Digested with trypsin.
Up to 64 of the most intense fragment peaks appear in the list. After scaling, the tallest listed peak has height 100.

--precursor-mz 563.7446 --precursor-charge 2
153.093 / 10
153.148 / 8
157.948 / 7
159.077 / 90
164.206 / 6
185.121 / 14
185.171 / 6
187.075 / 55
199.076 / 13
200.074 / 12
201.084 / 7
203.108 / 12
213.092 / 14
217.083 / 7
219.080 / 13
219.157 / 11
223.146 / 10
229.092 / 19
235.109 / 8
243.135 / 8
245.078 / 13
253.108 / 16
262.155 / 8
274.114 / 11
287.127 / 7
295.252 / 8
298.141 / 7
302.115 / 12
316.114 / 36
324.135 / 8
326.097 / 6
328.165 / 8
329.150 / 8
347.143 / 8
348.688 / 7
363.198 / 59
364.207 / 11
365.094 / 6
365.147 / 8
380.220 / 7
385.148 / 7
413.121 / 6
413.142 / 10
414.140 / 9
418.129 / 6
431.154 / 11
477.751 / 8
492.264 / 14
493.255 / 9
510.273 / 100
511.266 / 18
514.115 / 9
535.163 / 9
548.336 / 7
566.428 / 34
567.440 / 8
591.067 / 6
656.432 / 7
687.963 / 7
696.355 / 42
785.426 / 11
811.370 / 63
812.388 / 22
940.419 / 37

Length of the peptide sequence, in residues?
The peptide is 9 residues long.

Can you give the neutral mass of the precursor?
(m/z − 1.00728) × 2 = 1125.475 Da.

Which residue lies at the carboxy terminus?
It is arginine (R).

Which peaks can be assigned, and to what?
y2: 262.16
y3: 363.20
y4: 510.27
y5: 696.36
y6: 811.37
y7: 940.42
b3: 316.11
y4-H2O: 492.26
a2: 159.08
internal ED-CO: 217.08
internal ED: 245.08
internal DW: 302.12

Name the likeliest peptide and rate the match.
DAEDWFTSR, very strong

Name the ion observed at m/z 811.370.
Ion: y6. m/z: 811.370. Corresponds to the last 6 residues (DWFTSR), charge 1+.

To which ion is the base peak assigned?
Assignment for m/z 510.273: y4, i.e. the last 4 residues (FTSR), charge 1+.